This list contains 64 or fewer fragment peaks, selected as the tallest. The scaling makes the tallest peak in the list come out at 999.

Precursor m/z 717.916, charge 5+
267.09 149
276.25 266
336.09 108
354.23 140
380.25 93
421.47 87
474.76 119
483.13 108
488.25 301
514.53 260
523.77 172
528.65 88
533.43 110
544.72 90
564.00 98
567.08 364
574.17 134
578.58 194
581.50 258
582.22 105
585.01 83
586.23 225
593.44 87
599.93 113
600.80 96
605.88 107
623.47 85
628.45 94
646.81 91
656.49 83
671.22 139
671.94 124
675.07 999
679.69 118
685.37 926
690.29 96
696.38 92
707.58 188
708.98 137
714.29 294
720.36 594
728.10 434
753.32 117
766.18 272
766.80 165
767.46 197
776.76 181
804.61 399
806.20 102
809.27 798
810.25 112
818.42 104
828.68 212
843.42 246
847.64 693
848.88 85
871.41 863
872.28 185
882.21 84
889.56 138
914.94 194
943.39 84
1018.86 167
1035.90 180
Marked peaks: y2 (276.25), y5 (690.29), y17^3 (685.37), y19^3 (728.10), y21^3 (809.27), y22^3 (847.64), b3 (354.23), b4 (483.13), b8^2 (488.25), b9^2 (523.77), b3-H2O (336.09), b14^2 or b20^3 (767.46)
Plausible peptides: {"SEHEPEHEADEDGAPQEQRQDAQGQPREETR": 0.99}
Formula: C142H217N49O61
Cleavages seen: 9 of 30
Organism: Methylorubrum extorquens
Measured neutral mass: 3584.544 Da
Residues whose order the peaks leave open: S1-H3, P5-E8, E11-D12, G13-A14, P15-P26, R27-E29, T30-R31

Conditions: The sample was sourced from Methylorubrum extorquens PA1. Conditions of this sample: strain: PA1; material: bacterial cells. The digesting enzyme was trypsin. Run on Orbitrap Fusion, fragmented with HCD. Fragments were measured at unit resolution, so match them within 0.5 m/z.